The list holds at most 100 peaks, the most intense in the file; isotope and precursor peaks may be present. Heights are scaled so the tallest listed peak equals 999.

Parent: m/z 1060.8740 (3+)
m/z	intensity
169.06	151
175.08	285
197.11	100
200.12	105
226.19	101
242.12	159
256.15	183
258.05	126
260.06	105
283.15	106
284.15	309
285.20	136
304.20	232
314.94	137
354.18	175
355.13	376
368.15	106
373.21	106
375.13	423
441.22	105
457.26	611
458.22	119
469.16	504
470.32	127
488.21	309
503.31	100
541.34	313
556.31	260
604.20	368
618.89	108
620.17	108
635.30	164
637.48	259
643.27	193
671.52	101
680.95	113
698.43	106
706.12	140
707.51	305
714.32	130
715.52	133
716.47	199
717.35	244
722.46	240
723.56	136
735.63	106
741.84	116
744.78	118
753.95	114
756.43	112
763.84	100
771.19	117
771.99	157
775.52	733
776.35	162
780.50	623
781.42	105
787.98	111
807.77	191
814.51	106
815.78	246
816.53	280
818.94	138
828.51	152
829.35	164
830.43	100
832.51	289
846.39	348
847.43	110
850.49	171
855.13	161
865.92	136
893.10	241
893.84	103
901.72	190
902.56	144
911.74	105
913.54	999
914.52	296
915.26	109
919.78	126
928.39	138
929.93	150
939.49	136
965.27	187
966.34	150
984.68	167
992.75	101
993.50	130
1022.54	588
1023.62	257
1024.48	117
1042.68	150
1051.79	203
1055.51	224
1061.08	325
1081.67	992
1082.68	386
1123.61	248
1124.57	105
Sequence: AGMIGGSTAERELASLSPWANPAPVITAQER
Confidence: 0.99
Chemical formula: C137H222N40O45S | Theoretical neutral mass: 3179.6033 Da | Precursor error: -1.0 ppm | Share of listed intensity explained: 36% | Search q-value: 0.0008
Matched peaks:
  175.08 y1
  242.12 b3-H2O
  260.06 b3
  304.20 y2
  373.21 b4
  457.26 y8²⁺
  503.31 y4
  541.34 y10²⁺
  556.31 b7-H2O
  604.20 y5
  637.48 b13²⁺
  707.51 b15-H2O²⁺
  716.47 b15²⁺
  717.35 y6
  775.52 y14²⁺
  816.53 y7
  818.94 y15²⁺
  913.54 y8
  914.52 y8 iso1
  984.68 y9 or b20-H2O²⁺
  993.50 b20²⁺
  1081.67 y10
  1082.68 y10 iso1

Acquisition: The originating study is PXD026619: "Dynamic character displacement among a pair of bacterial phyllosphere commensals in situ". Species listed for the study: Rhizobium sp. Leaf68 and Sphingomonas sp. Leaf257. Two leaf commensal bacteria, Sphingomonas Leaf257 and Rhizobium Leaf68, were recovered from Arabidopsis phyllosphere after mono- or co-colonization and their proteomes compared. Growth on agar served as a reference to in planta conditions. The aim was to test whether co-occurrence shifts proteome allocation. Enzyme used for proteolysis: trypsin. Setup: Orbitrap Fusion, HCD. Fragment masses are of low resolution, good to about 0.5 m/z.